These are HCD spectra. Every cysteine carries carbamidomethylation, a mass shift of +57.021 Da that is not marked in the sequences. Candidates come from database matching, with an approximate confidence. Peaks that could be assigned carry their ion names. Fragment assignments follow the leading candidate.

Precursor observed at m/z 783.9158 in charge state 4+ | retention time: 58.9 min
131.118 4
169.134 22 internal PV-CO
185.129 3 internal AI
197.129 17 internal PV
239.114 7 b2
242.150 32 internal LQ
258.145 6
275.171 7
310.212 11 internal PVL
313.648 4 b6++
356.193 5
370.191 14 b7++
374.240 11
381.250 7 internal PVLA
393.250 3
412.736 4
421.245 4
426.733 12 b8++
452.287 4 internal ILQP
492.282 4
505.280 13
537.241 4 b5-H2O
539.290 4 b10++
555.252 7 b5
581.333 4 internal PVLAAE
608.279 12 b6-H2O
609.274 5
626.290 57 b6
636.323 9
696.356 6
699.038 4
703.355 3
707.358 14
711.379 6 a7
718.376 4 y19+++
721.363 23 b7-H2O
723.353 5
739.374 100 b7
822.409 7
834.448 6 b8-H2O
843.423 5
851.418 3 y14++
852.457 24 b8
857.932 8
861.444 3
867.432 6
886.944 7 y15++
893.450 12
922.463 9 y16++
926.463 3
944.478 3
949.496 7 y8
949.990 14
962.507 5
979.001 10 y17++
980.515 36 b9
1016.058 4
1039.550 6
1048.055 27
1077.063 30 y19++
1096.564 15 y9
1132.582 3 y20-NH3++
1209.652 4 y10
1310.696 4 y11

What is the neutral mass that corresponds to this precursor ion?
3131.634 Da; that is (m/z − 1.00728) times 4.

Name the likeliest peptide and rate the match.
#1 THTSQAILQPVLAAEDFTIFKAMMVQKN (strong)

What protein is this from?
Cilia- and flagella-associated protein 36 (CFAP36, Q96G28), residues 90 to 117.

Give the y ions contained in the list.
y8, y9, y10, y11, y14, y15, y16, y17 and y19.

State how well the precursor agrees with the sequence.
Theoretical m/z = 783.9110, thus error = +6.2 ppm.

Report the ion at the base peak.
m/z 739.374 represents b7, namely the first 7 residues (THTSQAI), charge 1+.